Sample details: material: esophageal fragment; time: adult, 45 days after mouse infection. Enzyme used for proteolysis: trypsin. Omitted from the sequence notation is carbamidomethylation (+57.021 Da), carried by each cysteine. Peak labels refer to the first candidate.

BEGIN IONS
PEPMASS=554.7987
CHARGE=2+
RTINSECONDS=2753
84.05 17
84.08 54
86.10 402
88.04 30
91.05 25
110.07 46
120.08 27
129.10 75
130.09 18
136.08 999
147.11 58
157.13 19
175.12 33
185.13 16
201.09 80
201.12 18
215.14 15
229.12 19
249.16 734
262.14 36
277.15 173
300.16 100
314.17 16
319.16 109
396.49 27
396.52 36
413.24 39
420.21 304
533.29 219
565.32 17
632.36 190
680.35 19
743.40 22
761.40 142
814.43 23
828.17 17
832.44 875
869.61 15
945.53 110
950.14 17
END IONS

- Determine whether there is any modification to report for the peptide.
  No.

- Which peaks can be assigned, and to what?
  {"y1+ +K": 147.11, "y2+ +D": 262.14, "y3+ +G": 319.16, "y4+ +T": 420.21, "y5+ +L": 533.29, "y6+ +V": 632.36, "y7+ +E": 761.40, "y8+ +A": 832.44, "y9+ +L": 945.53, "b2+ +YL": 277.15, "y1-H2O+": 129.10, "y1-NH3+": 130.09, "y7-H2O+": 743.40, "y8-H2O+": 814.43, "a2+": 249.16, "internal LA-CO": 157.13, "internal LA": 185.13, "internal AE": 201.09, "internal EV-CO": 201.12, "internal LT": 215.14, "internal EV": 229.12, "internal AEV": 300.16, "internal LAE": 314.17, "internal LAEV": 413.24, "Imm-E-H2O": 84.05, "Imm-K-NH3": 84.08, "Imm-L/I": 86.10, "Imm-D": 88.04, "Imm-Y": 136.08}

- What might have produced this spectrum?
  1. YLAEVLTGDK (very high)

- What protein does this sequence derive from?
  14-3-3 protein, putative (G4LWW0), residues 138 to 147.

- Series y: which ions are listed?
  y1, y2, y3, y4, y5, y6, y7, y8 and y9.